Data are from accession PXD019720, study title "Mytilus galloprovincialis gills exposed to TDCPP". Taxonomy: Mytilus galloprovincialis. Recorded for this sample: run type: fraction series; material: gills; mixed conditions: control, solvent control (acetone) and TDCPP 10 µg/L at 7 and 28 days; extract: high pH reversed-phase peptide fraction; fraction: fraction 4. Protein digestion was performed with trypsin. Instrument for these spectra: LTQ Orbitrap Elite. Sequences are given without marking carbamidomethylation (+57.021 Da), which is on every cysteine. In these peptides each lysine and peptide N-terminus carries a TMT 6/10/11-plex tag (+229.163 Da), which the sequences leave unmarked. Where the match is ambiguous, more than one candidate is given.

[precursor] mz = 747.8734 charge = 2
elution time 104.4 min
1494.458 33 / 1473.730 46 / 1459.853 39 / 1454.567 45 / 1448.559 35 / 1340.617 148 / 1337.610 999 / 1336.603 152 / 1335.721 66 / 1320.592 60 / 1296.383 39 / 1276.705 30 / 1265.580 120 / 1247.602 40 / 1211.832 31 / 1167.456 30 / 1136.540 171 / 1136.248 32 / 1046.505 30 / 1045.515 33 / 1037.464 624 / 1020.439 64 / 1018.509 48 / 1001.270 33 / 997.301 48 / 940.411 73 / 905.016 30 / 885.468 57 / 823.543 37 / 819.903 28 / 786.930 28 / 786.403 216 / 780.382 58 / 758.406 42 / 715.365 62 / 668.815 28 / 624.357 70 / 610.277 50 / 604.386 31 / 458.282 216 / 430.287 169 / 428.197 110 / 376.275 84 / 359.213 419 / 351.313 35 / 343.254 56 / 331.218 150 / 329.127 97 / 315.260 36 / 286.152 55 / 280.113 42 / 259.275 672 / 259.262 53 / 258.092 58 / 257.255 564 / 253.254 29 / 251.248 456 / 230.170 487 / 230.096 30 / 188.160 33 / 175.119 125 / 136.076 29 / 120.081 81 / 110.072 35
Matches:
  EVPCAVCFQR (0.99)
Chemical formula: C61[13C]4H104N17[15N]O18S2 | Calculated mass: 1493.7322 Da | Precursor error: +0.0 ppm | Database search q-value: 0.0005 | Source protein: Short-chain collagen C4-like (MGAL_10B039428, A0A8B6GXD3) | Position in protein: 65-74
Annotated peaks:
1494.458 33 ? / 1473.730 46 ? / 1459.853 39 ? / 1454.567 45 ? / 1448.559 35 ? / 1340.617 148 ? / 1337.610 999 ? / 1336.603 152 ? / 1335.721 66 ? / 1320.592 60 ? / 1296.383 39 ? / 1276.705 30 ? / 1265.580 120 ? / 1247.602 40 ? / 1211.832 31 ? / 1167.456 30 ? / 1136.540 171 y9 / 1136.248 32 ? / 1046.505 30 ? / 1045.515 33 ? / 1037.464 624 y8 / 1020.439 64 y8-17 / 1018.509 48 ? / 1001.270 33 ? / 997.301 48 ? / 940.411 73 y7 / 905.016 30 ? / 885.468 57 b6 / 823.543 37 ? / 819.903 28 ? / 786.930 28 ? / 786.403 216 b5 / 780.382 58 y6 / 758.406 42 a5 / 715.365 62 b4 / 668.815 28 ? / 624.357 70 ? / 610.277 50 y4 / 604.386 31 ? / 458.282 216 b2 / 430.287 169 a2 / 428.197 110 int. VPCA / 376.275 84 ? / 359.213 419 b1 / 351.313 35 ? / 343.254 56 ? / 331.218 150 a1 / 329.127 97 int. PCA / 315.260 36 ? / 286.152 55 y2-17 / 280.113 42 ? / 259.275 672 ? / 259.262 53 ? / 258.092 58 ? / 257.255 564 ? / 253.254 29 ? / 251.248 456 ? / 230.170 487 cleaved tag / 230.096 30 ? / 188.160 33 ? / 175.119 125 y1 / 136.076 29 ? / 120.081 81 Imm-F / 110.072 35 ?